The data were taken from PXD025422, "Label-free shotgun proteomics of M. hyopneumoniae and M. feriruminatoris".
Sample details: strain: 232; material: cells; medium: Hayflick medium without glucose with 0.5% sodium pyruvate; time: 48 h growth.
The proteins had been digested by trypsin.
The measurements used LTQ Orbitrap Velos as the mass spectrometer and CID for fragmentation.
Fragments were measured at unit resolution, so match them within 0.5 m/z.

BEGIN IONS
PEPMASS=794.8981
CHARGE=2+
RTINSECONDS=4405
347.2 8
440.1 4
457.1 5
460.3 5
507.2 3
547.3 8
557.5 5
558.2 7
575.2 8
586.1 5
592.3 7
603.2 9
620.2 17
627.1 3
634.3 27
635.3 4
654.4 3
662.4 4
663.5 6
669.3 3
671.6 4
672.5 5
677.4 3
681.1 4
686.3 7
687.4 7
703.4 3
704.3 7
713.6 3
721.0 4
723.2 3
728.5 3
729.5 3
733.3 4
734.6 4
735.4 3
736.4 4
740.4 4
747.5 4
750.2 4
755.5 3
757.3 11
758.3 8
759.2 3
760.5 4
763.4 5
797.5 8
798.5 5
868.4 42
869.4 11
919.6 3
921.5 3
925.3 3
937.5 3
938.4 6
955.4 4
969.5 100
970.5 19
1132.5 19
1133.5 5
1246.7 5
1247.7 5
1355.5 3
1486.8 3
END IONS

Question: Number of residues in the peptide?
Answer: Length: 14 residues.

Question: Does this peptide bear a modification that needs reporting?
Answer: No, there is none to report.

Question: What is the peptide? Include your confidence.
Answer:
* LDNNYTAYSSILSK - confident

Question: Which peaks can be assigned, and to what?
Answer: y3 at 347.2; b4-NH3 at 440.1; b4 at 457.1; y4 at 460.3; y5 at 547.3; a5 at 592.3; b5-NH3 at 603.2; b5 at 620.2; y6 at 634.3; y6 isotope at 635.3; b6-H2O at 703.4; b6-NH3 at 704.3; y7 at 797.5; y7 isotope at 798.5; y8 at 868.4; y8 isotope at 869.4; b8-H2O at 937.5; b8-NH3 at 938.4; b8 at 955.4; y9 at 969.5; y9 isotope at 970.5; y10 at 1132.5; y10 isotope at 1133.5; y11 at 1246.7; b12 at 1355.5